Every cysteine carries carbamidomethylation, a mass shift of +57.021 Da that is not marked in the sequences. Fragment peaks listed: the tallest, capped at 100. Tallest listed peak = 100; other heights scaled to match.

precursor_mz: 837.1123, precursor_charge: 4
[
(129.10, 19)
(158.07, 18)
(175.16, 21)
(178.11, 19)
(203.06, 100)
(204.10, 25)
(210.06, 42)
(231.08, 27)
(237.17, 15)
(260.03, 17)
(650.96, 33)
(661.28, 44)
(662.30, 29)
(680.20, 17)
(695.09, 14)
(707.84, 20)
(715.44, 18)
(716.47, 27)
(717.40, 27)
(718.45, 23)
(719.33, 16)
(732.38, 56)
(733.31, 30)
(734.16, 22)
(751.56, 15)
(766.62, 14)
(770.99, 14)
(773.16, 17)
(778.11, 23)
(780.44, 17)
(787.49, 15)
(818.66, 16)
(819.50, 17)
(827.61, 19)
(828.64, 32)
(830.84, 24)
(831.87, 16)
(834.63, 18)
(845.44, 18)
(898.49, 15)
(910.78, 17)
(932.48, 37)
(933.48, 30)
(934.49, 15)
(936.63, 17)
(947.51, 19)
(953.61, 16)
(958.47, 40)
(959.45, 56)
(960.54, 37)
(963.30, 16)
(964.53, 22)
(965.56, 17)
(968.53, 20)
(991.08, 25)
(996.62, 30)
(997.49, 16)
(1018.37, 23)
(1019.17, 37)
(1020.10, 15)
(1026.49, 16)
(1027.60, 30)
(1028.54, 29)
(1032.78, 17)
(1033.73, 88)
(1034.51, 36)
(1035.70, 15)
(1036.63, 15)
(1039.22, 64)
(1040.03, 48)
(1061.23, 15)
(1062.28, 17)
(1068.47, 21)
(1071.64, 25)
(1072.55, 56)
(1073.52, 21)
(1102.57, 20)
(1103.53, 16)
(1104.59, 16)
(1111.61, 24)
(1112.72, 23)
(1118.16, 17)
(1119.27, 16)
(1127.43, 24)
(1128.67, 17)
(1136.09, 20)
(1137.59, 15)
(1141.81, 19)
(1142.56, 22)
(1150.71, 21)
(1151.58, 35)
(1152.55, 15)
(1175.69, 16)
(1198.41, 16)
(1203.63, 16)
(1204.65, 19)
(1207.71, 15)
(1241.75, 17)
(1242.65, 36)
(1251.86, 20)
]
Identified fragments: a2 (203.06), y26+++ (1039.22), y6 (732.38), y5 (661.28), y8 (932.48), y6 M+1 (733.31), b16-H2O++ or y9-H2O (1027.60), b2 (231.08), y1 (175.16), y10 (1102.57), y20++ (1136.09), y21++ (1204.65), y7 (845.44), y11 (1203.63), y10 M+1 (1103.53), b20++ (1207.71)
Best hit: MVQ[Deamidated]EQ[Deamidated]CCHSQLEELHCATGISLANEQDR
Estimated probability: 40%
Next best: MVQEQ[Deamidated]CCHSQLEELHCATGISLANEQDR as its M+1 isotope, probability 30%; MVQEQ[Deamidated]CCHSQ[Deamidated]LEELHCATGISLANEQDR, probability 10%; MVQEQCCHSQ[Deamidated]LEELHCATGISLANEQDR as its M+1 isotope, probability 10%
Protein: Fibulin-1 (FBLN1, P23142); Location: 63-90; Species: Homo sapiens

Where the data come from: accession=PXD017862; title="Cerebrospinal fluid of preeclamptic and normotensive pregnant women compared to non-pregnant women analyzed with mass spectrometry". Organism: Homo sapiens. Conditions of this sample: material: cerebrospinal fluid; clinical group: non-pregnant. Proteins were digested with trypsin. Mass spectrometer: Orbitrap Fusion Lumos. Fragmentation method: HCD. Fragment m/z values are accurate only to about 0.5.